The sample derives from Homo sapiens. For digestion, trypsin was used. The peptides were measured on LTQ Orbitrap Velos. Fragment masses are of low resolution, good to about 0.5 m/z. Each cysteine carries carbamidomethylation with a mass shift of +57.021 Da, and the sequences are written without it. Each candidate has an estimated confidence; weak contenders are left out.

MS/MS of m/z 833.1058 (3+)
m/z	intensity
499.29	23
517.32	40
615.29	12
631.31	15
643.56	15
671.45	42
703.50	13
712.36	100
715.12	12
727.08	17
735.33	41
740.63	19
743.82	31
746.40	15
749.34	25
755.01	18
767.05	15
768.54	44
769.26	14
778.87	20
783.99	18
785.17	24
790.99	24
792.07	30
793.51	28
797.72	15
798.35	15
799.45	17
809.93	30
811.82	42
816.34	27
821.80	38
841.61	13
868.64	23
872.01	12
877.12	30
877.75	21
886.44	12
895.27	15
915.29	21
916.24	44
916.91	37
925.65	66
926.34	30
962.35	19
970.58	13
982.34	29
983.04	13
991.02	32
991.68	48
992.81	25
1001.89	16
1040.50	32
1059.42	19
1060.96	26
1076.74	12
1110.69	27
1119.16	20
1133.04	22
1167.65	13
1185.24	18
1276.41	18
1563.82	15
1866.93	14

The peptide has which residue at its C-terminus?
Lysine, symbol K.

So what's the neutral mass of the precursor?
2496.296 Da. Working: subtract the proton mass 1.00728 from the m/z, then multiply by 3.

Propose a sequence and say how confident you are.
SFENGIGKELHEQLVALDKQNK
Estimated probability: 99%

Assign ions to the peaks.
499.29 (y4-H2O) | 517.32 (y4) | 615.29 (y5-NH3) | 631.31 (b6-NH3) | 643.56 (y11++) | 671.45 (b12++) | 712.36 (y12++ or y19+++) | 735.33 (b13++) | 768.54 (y13++) | 792.07 (b14++) | 799.45 (y7-NH3) | 816.34 (y7 or b8-NH3) | 841.61 (b15++) | 877.12 (b16++) | 915.29 (y8) | 925.65 (y16++) | 962.35 (b9) | 982.34 (y17++ or b18-H2O++) | 991.02 (b18++) | 1119.16 (b20++)

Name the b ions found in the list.
b9, b12, b13, b14, b15, b16, b18 and b20.

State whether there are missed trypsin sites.
The number of missed sites is 2: after K8 and K19.

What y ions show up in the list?
y4, y8, y11, y13 and y16.